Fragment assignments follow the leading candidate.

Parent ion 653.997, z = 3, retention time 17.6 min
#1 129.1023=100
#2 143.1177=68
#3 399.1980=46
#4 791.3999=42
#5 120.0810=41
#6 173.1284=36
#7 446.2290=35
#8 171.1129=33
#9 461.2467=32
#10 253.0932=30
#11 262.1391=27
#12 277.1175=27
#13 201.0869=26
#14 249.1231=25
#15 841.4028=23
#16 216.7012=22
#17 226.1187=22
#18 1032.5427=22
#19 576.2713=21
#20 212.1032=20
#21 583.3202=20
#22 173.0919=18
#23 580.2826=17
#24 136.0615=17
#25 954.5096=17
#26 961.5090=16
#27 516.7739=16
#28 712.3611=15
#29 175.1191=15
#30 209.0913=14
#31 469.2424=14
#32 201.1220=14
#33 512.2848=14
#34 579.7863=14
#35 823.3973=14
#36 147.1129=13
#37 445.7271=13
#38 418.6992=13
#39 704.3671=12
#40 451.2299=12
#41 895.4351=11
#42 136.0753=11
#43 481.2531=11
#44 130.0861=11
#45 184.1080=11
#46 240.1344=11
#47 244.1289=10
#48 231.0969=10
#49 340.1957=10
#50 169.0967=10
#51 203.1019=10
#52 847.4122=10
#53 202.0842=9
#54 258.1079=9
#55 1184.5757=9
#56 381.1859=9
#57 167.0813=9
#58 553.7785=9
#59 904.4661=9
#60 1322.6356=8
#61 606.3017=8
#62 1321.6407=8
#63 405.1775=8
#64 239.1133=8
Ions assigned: y1 +K = 147.1129 | y2 +D = 262.1391 | y3 +H = 399.1980 | y4 +L = 512.2848 | y5 +A = 583.3202 | y6 +E = 712.3611 | y7 +E = 841.4028 | y10 +TEI = 1184.5757 | y11 +H = 1321.6407 | y15^2 = 895.4351 | b2 +VA = 171.1129 | y1-H2O = 129.1023 | y1-NH3 = 130.0861 | y2-H2O = 244.1289 | y3-H2O = 381.1859 | y7-H2O = 823.3973 | a2 = 143.1177 | PNK internal = 340.1957 | EALH internal = 451.2299 | PNKE internal = 469.2424 | PNKEH internal = 606.3017 | y11 13C = 1322.6356
Sequence: VAPNKEHTEIEEALHDK (very strong, 99%)
Backbone bonds with an ion: 10 of 16; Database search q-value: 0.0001; Precursor neutral mass: 1958.969 Da

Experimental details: The study profiles surface-exposed and secreted proteins of allergenic fungal conidia by trypsin shaving, comparing the Aspergillus fumigatus surface proteome across growth temperatures and germination stages, and extends the comparison to Alternaria alternata, Penicillium rubens and Cladosporium herbarum. Protein digestion was performed with trypsin. The spectra were recorded on Q Exactive.